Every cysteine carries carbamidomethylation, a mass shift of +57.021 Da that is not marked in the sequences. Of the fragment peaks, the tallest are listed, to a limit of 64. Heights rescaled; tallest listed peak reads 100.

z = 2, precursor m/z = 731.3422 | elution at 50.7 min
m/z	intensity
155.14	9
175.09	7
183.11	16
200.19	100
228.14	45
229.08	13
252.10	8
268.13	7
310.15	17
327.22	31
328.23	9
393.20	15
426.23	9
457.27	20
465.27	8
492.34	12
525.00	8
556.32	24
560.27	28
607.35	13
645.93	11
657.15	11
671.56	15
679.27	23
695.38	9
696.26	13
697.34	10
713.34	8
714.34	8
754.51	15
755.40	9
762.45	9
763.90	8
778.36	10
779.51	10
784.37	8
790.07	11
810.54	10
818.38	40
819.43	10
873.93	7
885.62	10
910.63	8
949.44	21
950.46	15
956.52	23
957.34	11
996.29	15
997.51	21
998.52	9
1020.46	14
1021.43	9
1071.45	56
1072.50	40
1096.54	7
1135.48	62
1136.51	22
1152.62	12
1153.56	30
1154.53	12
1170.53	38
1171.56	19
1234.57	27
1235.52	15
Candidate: NLVDAMFDVM[Oxidation]YK - 99%
PTMs: oxidation on M10
Formula: C65H100N14O20S2
Precursor mass error: +1.3 ppm
Share of listed intensity explained: 42%
Backbone bonds with an ion: 8 of 11
Peak assignments: {"a2": 200.19, "b2": 228.14, "y2 or b3-NH3": 310.15, "b3": 327.22, "y3": 457.27, "y4": 556.32, "y6": 818.38, "y6 iso1": 819.43, "y7": 949.44, "y7 iso1": 950.46, "y8": 1020.46, "y8 iso1": 1021.43, "y9": 1135.48, "y9 iso1": 1136.51, "b10": 1152.62, "y10": 1234.57, "y10 iso1": 1235.52}

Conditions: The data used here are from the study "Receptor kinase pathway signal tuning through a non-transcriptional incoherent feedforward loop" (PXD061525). The analysed material came from Arabidopsis thaliana. enzyme=trypsin. Data were collected on Orbitrap Fusion. Fragment m/z values are accurate only to about 0.5.